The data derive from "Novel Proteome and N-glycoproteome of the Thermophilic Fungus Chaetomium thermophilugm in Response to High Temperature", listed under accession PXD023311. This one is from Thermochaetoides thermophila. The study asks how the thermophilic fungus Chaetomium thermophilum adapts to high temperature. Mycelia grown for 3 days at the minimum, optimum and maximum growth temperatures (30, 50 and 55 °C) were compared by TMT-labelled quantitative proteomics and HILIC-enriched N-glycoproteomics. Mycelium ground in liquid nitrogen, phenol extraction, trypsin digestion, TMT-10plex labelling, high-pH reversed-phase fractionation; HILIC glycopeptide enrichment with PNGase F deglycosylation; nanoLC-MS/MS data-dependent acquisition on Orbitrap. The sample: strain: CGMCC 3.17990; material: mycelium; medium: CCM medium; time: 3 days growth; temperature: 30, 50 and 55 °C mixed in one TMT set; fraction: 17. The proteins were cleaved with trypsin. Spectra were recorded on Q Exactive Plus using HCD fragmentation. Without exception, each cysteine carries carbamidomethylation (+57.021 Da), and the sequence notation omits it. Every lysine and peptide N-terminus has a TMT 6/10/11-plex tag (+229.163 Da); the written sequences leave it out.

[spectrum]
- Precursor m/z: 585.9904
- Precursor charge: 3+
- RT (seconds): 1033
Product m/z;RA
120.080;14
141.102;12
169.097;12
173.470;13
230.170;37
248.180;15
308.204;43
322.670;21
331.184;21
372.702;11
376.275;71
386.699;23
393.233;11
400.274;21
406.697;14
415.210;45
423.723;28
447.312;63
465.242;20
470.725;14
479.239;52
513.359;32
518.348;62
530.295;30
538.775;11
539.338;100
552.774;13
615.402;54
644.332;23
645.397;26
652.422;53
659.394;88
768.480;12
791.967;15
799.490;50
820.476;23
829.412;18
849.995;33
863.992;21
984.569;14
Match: YHNQGQFLYK
Est. probability: 99%
Next best: none found
Elemental formula: C77[13C]8H124N18[15N]2O20 | Calculated monoisotopic mass: 1754.9510 Da | Error: -0.9 ppm | Neutral mass: 1754.949 Da | Residues whose order the peaks leave open: none
Interpreted peaks: immonium F = 120.080, cleaved tag = 230.170, b3++ = 322.670, y1 = 376.275, b4++ = 386.699, b1 = 393.233, b5-NH3++ = 406.697, b5++ = 415.210, b6-NH3++ = 470.725, b6++ = 479.239, b2 = 530.295, y2 = 539.338, b7++ = 552.774, b3 = 644.332, y3 = 652.422, y4 = 799.490, b5 = 829.412, y6 = 984.569
Likely also present: GILPSAPGRPAAPPAGSPAAK, 4+, precursor 586.10. Ions: b2 = 400.274, y2 = 447.312, b3 = 513.359, y3 = 518.348, y4 = 615.402, b6 = 768.480